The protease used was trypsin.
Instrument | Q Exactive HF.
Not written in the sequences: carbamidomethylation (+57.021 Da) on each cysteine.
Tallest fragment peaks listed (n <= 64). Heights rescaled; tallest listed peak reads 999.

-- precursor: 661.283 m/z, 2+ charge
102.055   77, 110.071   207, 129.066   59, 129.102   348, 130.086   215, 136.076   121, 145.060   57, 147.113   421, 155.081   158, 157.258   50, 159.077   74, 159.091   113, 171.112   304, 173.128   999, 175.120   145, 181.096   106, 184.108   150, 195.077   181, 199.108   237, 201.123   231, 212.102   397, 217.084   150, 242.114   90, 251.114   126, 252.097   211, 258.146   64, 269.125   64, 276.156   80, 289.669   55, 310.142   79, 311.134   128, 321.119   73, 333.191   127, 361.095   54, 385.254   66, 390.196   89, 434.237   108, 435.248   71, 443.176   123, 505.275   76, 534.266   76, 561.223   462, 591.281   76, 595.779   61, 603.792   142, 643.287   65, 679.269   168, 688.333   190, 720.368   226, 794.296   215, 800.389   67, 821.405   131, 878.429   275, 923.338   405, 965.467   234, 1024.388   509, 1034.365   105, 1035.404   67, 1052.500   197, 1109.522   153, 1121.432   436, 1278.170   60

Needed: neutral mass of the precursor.
(m/z − 1.00728) × 2 = 1320.551 Da.

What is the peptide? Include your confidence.
SLPTEDCENEK
Confidence in the match: very strong

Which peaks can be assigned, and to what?
102.06 imm E; 129.10 y1-H2O; 130.09 y1-NH3; 147.11 y1; 171.11 int PT-CO; 173.13 a2; 181.10 int PT-H2O; 199.11 int PT; 201.12 b2; 258.15 y2-H2O; 276.16 y2; 390.20 y3; 443.18 int PTED; 561.22 y9++; 643.29 b6; 679.27 y5; 794.30 y6; 923.34 y7; 1024.39 y8; 1121.43 y9

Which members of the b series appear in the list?
b2 and b6.

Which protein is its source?
Apolipoprotein F (APOF, Q13790), residues 165 to 175.